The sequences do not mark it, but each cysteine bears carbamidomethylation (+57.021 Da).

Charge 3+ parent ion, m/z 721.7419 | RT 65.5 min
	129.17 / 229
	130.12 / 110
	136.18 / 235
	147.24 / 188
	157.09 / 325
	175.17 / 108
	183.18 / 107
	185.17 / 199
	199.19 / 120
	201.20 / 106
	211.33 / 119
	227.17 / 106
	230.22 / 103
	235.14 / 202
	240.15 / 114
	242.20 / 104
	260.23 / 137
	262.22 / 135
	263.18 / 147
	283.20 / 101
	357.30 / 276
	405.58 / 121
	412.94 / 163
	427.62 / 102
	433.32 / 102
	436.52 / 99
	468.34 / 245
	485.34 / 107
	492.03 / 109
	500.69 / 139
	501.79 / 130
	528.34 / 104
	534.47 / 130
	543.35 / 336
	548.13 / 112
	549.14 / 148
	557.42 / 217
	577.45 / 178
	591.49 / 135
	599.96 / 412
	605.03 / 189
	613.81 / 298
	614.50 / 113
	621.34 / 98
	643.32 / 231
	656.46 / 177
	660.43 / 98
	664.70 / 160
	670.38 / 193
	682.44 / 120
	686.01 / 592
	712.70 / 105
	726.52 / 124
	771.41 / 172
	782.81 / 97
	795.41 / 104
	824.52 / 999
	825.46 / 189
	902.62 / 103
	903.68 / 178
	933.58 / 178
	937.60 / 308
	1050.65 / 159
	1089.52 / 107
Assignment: RNEQDKTQLIIPLEQPLK, 0.99
Monoisotopic mass: 2162.2059 Da
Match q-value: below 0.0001
Order taken from the database: R1-N2, E3-Q4, T7-L9, P12-E14
Interpreted peaks: 129.17 = a1 or y1-H2O; 136.18 = b2²⁺; 147.24 = y1; 242.20 = y2-H2O; 260.23 = y2; 357.30 = y3; 412.94 = y7²⁺; 468.34 = y4-NH3; 485.34 = y4; 528.34 = b4; 557.42 = b9²⁺; 605.03 = b10-H2O²⁺; 613.81 = b10²⁺; 643.32 = b5; 670.38 = b11²⁺; 771.41 = b6; 824.52 = y7; 825.46 = y7+i; 937.60 = y8; 1050.65 = y9

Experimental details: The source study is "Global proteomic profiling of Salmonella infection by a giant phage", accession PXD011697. Recorded for this sample: organism: Salmonella enterica serovar Typhimurium; material: cells; medium: M9CA medium with glucose. Protease used: trypsin. Recorded on Orbitrap Fusion Lumos. Expect fragment mass errors of up to 0.5 m/z.